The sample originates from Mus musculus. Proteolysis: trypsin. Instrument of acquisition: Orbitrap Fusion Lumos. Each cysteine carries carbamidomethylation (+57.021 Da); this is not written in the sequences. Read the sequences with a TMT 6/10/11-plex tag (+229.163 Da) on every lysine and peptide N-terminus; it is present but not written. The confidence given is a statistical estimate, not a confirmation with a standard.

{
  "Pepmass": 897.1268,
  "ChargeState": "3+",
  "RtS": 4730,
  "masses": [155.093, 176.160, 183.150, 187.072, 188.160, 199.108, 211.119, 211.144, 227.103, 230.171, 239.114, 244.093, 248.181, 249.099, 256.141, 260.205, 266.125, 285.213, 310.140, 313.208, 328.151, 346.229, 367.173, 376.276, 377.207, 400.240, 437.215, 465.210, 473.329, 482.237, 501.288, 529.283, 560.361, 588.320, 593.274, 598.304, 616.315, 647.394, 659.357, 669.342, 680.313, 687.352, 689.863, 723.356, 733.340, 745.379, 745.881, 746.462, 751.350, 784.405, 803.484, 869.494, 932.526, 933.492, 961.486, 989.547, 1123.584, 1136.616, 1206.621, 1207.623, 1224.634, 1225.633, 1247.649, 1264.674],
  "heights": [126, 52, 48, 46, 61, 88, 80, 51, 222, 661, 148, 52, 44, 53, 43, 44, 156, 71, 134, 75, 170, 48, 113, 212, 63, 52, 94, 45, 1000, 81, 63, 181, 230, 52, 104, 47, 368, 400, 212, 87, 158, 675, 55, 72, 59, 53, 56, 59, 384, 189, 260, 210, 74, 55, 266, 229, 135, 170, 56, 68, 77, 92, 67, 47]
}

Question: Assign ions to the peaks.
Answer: int(PL-CO) (183.150), int(GE) (187.072), int(PE-CO) (199.108), int(TH-CO) (211.119), int(PL) (211.144), int(PE) (227.103), whole tag (230.171), int(TH) (239.114), int(GEG) (244.093), int(HQ) (266.125), int(PET-H2O) (310.140), int(PET) (328.151), int(THQ) (367.173), y1 (376.276), b1 (377.207), b2-CH4SO (400.240), int(PETH) (465.210), y2 (473.329), b3-CH4SO (529.283), y3 (560.361), b4-CH4SO (616.315), y4 (647.394), b4 (680.313), b5-CH4SO (687.352), a5 (723.356), b5-H2O (733.340), y5 (746.462), b5 (751.350), b6-CH4SO (784.405), y6 (803.484), y7 (932.526), a7 (933.492), b7 (961.486), y8 (989.547), b9-CH4SO (1123.584), y9 (1136.616), b10-CH4SO (1224.634), b10-CH4SO 13C (1225.633), y10-NH3 (1247.649), y10 (1264.674)

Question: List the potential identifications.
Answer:
1. M[+15.9949]SESAPLPETHQFGEGVSSPK - secure, 99%